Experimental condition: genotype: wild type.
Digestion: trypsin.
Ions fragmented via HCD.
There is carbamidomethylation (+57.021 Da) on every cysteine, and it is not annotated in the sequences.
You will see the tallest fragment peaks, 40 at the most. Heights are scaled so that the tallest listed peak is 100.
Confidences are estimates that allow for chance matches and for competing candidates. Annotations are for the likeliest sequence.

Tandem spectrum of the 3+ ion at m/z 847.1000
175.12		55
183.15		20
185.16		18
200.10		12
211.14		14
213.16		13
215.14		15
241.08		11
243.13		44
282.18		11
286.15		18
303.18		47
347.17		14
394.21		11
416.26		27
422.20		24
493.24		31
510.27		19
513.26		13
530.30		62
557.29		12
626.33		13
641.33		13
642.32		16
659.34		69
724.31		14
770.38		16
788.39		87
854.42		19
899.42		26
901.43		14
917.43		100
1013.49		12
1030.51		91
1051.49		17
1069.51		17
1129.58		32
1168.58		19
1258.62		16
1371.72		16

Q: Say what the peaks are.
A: 175.12 is y1, 303.18 is y2, 416.26 is y3, 530.30 is y4, 659.34 is y5, 788.39 is y6, 917.43 is y7, 1030.51 is y8, 1129.58 is y9, 1258.62 is y10, 1371.72 is y11, 510.27 is b6, 854.42 is b9, 1069.51 is b12, 1168.58 is b13, 286.15 is y2-NH3, 642.32 is y5-NH3, 770.38 is y6-H2O, 899.42 is y7-H2O, 1013.49 is y8-NH3, 422.20 is b5-NH3, 493.24 is b6-NH3, 724.31 is b8-NH3, 1051.49 is b12-H2O, 183.15 is internal-PL-CO, 185.16 is internal-VL-CO, 211.14 is internal-PL, 213.16 is internal-VL, 215.14 is internal-LE-CO, 243.13 is internal-LE, 282.18 is internal-PLA, 626.33 is internal-PLACAI

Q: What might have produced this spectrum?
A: GGNPLACAIGSAVLEVIEEENLQR
P(correct): 0.99

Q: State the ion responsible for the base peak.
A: The annotation at m/z 917.43 is y7, which stands for the last 7 residues (EEENLQR), charge 1+.

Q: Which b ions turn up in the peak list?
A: b6, b9, b12 and b13.

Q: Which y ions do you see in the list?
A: y1, y2, y3, y4, y5, y6, y7, y8, y9, y10 and y11.

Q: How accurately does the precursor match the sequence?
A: The computed m/z is 847.0989; the error is therefore +1.3 ppm.